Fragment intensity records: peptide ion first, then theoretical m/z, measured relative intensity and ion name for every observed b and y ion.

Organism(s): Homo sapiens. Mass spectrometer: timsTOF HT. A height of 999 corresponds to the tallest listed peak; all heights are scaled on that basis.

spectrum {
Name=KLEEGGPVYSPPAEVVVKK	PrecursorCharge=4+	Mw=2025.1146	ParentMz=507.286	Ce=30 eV
> 275.208 Th / 416 "y2"
> 356.187 Th / 666 "b7++"
> 371.229 Th / 569 "b3"
> 374.276 Th / 215 "y3"
> 435.276 Th / 833 "y8++"
> 473.345 Th / 694 "y4"
> 483.803 Th / 777 "y9++"
> 527.319 Th / 999 "y10++"
> 572.413 Th / 458 "y5"
> 614.314 Th / 347 "b6"
> 701.456 Th / 340 "y6"
> 772.493 Th / 943 "y7"
> 810.436 Th / 798 "b8"
> 869.545 Th / 257 "y8"
> 966.598 Th / 215 "y9"
}

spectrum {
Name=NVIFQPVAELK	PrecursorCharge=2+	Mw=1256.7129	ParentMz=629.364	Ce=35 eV
> 460.277 Th / 213 "y4"
> 559.345 Th / 257 "y5"
> 656.398 Th / 304 "y6"
> 784.456 Th / 265 "y7"
> 931.525 Th / 355 "y8"
> 1044.609 Th / 245 "y9"
> 1143.677 Th / 999 "y10"
}

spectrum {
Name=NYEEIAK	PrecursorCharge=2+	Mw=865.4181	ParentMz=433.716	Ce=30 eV
> 218.150 Th / 999 "y2"
> 407.156 Th / 423 "b3"
> 460.277 Th / 317 "y4"
> 589.319 Th / 317 "y5"
> 752.383 Th / 174 "y6"
}

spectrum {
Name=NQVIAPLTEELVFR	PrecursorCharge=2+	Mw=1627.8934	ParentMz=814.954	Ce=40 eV
> 243.109 Th / 989 "b2"
> 342.177 Th / 669 "b3"
> 455.261 Th / 999 "b4"
> 526.298 Th / 649 "b5"
> 893.473 Th / 669 "y7"
> 1006.557 Th / 474 "y8"
> 1103.609 Th / 340 "y9"
> 1174.647 Th / 515 "y10"
> 1287.731 Th / 474 "y11"
> 1386.799 Th / 433 "y12"
}

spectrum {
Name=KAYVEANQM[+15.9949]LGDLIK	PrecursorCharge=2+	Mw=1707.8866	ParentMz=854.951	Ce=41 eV
> 260.197 Th / 908 "y2"
> 373.281 Th / 999 "y3"
> 462.271 Th / 586 "b4"
> 591.314 Th / 694 "b5"
> 662.351 Th / 388 "b6"
> 1051.488 Th / 520 "b9"
> 1118.587 Th / 281 "y10"
> 1164.572 Th / 413 "b10"
> 1336.620 Th / 239 "b12"
}

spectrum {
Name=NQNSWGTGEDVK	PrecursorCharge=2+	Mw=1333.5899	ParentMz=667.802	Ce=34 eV
> 243.109 Th / 391 "b2"
> 357.152 Th / 514 "b3"
> 361.208 Th / 467 "y3"
> 444.184 Th / 391 "b4"
> 547.272 Th / 497 "y5"
> 648.320 Th / 999 "y6"
> 705.341 Th / 818 "y7"
> 788.332 Th / 321 "b7"
> 891.421 Th / 280 "y8"
> 974.396 Th / 427 "b9"
> 978.453 Th / 491 "y9"
> 1089.423 Th / 286 "b10"
> 1092.496 Th / 257 "y10"
}